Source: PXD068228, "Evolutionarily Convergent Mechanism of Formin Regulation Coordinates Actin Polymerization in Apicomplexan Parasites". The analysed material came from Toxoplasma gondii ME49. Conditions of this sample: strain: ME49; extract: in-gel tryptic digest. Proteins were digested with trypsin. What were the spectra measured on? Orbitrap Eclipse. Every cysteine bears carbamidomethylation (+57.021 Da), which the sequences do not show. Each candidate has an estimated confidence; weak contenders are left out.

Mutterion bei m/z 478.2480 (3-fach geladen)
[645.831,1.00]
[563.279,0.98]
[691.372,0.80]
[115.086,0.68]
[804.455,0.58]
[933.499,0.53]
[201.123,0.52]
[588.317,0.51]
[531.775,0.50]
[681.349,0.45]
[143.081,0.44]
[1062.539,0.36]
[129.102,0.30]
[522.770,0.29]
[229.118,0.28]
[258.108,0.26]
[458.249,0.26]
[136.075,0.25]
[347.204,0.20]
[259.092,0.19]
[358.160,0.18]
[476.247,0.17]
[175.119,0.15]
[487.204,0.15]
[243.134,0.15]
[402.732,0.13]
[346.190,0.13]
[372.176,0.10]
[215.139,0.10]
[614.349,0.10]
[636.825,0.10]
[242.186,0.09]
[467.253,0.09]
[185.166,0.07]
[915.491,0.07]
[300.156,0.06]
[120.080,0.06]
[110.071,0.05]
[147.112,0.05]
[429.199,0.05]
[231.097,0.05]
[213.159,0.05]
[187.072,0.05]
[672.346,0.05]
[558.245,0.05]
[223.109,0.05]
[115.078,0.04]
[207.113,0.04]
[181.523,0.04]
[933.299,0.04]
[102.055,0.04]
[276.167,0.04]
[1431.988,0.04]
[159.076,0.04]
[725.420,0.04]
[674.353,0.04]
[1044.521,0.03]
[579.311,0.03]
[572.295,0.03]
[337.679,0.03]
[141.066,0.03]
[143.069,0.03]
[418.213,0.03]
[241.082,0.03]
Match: AADLEELKSEATR
Conf.: very strong
Chemical formula: C59H101N17O24
Observed mass: 1431.722 Da
Annotated peaks:
| m/z | ion |
|---|---|
| 102.055 | imm(E) |
| 115.086 | a2 |
| 143.081 | b2 |
| 159.076 | internal-AD-CO |
| 175.119 | y1 |
| 187.072 | internal-AD |
| 201.123 | internal-DL-CO |
| 215.139 | internal-LE-CO |
| 229.118 | internal-DL |
| 231.097 | internal-EE-CO |
| 241.082 | internal-EE-H2O |
| 242.186 | internal-LK |
| 243.134 | internal-LE |
| 258.108 | b3 |
| 259.092 | internal-EE |
| 276.167 | y2 |
| 300.156 | internal-ADL |
| 337.679 | y6-NH3++ |
| 346.190 | y6++ |
| 347.204 | y3 |
| 358.160 | internal-DLE |
| 372.176 | internal-LEE |
| 402.732 | y7++ |
| 429.199 | internal-ADLE |
| 458.249 | y8-H2O++ |
| 467.253 | y8++ |
| 476.247 | y4 |
| 487.204 | internal-DLEE |
| 522.770 | y9-H2O++ |
| 531.775 | y9++ |
| 563.279 | y5 |
| 579.311 | y10-H2O++ |
| 588.317 | y10++ |
| 636.825 | y11-H2O++ |
| 645.831 | y11++ |
| 672.346 | y12-H2O++ |
| 674.353 | y6-NH3 |
| 681.349 | y12++ |
| 691.372 | y6 |
| 804.455 | y7 |
| 915.491 | y8-H2O |
| 933.499 | y8 |
| 1062.539 | y9 |